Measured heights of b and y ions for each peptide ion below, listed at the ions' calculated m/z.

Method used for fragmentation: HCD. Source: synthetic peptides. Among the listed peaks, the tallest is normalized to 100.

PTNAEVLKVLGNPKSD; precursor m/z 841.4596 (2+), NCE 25
446.225 100 y4
612.299 67 b6
617.289 67 y6
774.941 67 b15++
957.536 33 y9
1065.630 67 b10
1070.620 33 y10
1236.695 67 b12

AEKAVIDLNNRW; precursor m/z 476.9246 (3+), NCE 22
201.087 9 b2
205.097 7 y1
295.146 7 y4++
306.689 6 b6++
329.182 2 b3
351.688 17 y5++
361.198 5 y2
364.203 29 b7++
400.219 5 b4
409.201 8 y6++
420.745 7 b8++
465.743 5 y7++
475.241 39 y3
477.766 2 b9++
499.287 46 b5
589.284 100 y4
612.372 19 b6
612.838 8 b11++
614.844 14 y10++
679.365 3 y11++
702.368 27 y5
727.398 88 b7
817.395 33 y6
840.483 10 b8
930.479 2 y7

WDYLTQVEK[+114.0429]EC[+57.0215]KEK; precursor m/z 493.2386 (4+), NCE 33
147.113 40 y1
276.155 6 y2
282.644 3 y4++
302.114 51 b2
404.250 8 y3
465.177 57 b3
468.234 30 y6++
532.756 50 y7++
564.281 31 y4
578.261 14 b4
582.290 100 y8++
646.319 20 y9++
679.309 9 b5
693.324 26 y5
696.843 19 y10++
753.385 9 y11++
807.367 8 b6
935.461 34 y6
1064.504 16 y7
1163.573 7 y8

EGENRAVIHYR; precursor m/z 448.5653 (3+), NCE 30
175.119 26 y1
187.071 4 b2
238.124 40 y3++
294.666 18 y4++
338.182 41 y2
344.200 5 y5++
379.719 4 y6++
457.770 5 y7++
475.241 100 y3
514.791 28 y8++
579.312 14 y9++
588.325 62 y4
607.823 65 y10++
657.295 9 b6
687.394 12 y5
756.363 11 b7

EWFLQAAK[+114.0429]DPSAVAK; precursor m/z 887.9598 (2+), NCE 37
147.113 11 y1
218.150 22 y2
316.129 64 b2
317.218 10 y3
388.255 7 y4
463.198 20 b3
475.287 3 y5
572.340 100 y6
576.282 2 b4
687.367 16 y7
775.377 3 b6
929.505 6 y8
1000.542 10 y9
1071.579 18 y10
1199.638 3 y11
1312.722 4 y12

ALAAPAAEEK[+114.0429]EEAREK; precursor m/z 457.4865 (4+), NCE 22
185.128 12 b2
256.166 3 b3
327.203 1 b4
444.885 1 y10+++
495.293 1 b6
500.914 100 y12+++
524.594 8 y13+++
548.273 4 y14+++
566.783 2 y8++
585.967 1 y15+++
631.305 4 y9++
666.823 7 y10++
702.342 5 y11++
750.868 32 y12++
786.387 3 y13++

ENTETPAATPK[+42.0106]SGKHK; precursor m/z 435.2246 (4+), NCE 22
244.093 4 b2
345.140 2 b3
388.556 100 y11+++
412.243 22 y7++
422.238 40 y12+++
462.767 16 y8++
474.183 9 b4
498.285 28 y9++
498.935 10 y14+++
533.804 25 y10++
575.231 7 b5
582.330 66 y11++
632.854 14 y12++
697.375 3 y13++
743.321 2 b7
823.478 2 y7

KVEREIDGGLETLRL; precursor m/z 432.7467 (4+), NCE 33
132.102 15 y1
201.147 1 y3++
228.171 2 b2
251.671 10 y4++
288.203 46 y2
321.682 3 b5++
357.213 1 b3
378.224 6 b6++
401.287 50 y3
435.738 11 b7++
464.248 17 b8++
492.759 94 b9++
502.335 100 y4
513.314 3 b4
549.301 19 b10++
613.822 3 b11++
631.377 30 y5
642.357 3 b5
755.441 2 b6
870.468 5 b7
984.511 22 b9
1097.595 2 b10

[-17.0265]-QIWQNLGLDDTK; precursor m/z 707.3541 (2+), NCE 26
147.113 8 y1
248.160 18 y2
363.187 10 y3
411.203 27 b3
478.214 25 y4
502.256 9 y9++
539.261 11 b4
591.298 10 y5
595.296 25 y10++
648.320 100 y6
653.304 22 b5
761.404 37 y7
766.388 35 b6
823.410 8 b7
875.447 68 y8
1003.505 17 y9
1189.585 2 y10

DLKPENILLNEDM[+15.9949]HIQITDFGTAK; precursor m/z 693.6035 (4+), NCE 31
147.113 19 y1
218.150 12 y2
229.118 8 b2
319.198 5 y3
349.179 8 b6++
357.213 4 b3
376.219 13 y4
405.721 10 b7++
462.263 4 b8++
523.287 37 y5
547.298 5 y10++
615.828 8 y11++
638.314 10 y6
689.345 12 y12++
697.352 82 b6
739.362 28 y7
746.859 17 y13++
771.379 8 b13++
773.383 4 y20+++
810.436 100 b7
818.405 4 b21+++
848.432 5 y22+++
852.446 20 y8
868.401 60 y15++
923.520 34 b8
924.943 46 y16++
960.480 4 b16++
980.505 30 y9
981.485 24 y17++
1093.589 16 y10
1230.648 10 y11